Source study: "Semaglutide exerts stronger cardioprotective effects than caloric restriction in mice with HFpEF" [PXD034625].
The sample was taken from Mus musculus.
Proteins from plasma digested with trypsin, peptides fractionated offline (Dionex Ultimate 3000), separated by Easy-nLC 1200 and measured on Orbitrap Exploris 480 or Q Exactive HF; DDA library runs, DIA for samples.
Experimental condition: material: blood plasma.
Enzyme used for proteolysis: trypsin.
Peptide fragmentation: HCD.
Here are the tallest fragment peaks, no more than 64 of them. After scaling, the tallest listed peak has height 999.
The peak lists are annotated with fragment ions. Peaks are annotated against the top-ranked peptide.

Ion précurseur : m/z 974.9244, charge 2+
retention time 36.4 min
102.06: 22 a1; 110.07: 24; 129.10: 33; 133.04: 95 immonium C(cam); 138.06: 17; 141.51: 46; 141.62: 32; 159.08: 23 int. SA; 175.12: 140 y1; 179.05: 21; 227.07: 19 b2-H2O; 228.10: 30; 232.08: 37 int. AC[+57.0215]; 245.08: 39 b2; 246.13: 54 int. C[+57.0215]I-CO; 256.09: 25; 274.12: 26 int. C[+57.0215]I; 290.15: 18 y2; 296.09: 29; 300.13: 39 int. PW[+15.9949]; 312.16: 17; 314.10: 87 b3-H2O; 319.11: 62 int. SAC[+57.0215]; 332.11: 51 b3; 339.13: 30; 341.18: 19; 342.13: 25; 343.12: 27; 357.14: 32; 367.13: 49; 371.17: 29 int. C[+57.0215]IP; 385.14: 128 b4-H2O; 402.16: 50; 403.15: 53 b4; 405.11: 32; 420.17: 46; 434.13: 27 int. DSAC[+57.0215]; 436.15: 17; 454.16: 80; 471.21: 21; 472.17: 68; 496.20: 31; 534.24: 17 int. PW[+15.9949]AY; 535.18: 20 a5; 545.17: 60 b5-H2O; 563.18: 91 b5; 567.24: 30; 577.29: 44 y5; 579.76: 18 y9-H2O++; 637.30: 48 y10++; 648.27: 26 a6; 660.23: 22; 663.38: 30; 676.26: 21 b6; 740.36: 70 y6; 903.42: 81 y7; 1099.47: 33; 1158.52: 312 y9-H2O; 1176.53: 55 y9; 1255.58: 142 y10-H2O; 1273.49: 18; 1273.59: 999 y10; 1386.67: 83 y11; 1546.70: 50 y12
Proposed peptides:
#1 EDSAC[+57.0215]IPW[+15.9949]AYYSTVDR, probability 75%
Precursor neutral mass: 1947.834 Da